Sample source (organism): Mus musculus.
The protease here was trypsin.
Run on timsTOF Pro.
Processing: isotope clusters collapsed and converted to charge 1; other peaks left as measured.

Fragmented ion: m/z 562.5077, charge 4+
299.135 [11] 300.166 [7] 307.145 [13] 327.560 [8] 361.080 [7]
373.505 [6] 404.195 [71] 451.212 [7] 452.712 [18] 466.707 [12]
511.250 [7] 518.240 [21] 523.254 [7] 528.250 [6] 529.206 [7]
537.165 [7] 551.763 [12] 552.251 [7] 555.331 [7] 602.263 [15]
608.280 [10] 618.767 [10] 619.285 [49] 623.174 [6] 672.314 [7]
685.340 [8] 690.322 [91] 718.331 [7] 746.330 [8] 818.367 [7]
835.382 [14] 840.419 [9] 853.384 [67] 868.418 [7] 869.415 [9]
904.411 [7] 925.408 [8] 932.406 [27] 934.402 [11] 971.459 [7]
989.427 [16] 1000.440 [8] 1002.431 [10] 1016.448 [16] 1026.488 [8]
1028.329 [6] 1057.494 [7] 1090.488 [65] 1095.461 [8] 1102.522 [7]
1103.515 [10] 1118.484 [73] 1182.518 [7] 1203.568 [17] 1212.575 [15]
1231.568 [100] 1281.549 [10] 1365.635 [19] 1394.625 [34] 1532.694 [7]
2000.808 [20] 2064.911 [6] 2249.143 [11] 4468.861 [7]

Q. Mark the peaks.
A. 307.145 y2; 404.195 y3; 466.707 b7++; 511.250 LYYA internal; 518.240 y4; 602.263 y5-NH3; 619.285 y5; 672.314 y6-H2O; 690.322 y6; 718.331 a6; 746.330 b6; 835.382 y7-H2O; 853.384 y7; 904.411 a7; 932.406 b7; 1016.448 y8; 1090.488 a8; 1118.484 b8; 1203.568 a9; 1231.568 b9; 1394.625 b10

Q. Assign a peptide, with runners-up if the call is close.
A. KDAHM[+15.9949]FWWLYYATNPC[+57.0215]K
Posterior probability: 0.99
Could also be: nothing close

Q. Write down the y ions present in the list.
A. y2, y3, y4, y5, y6, y7 and y8.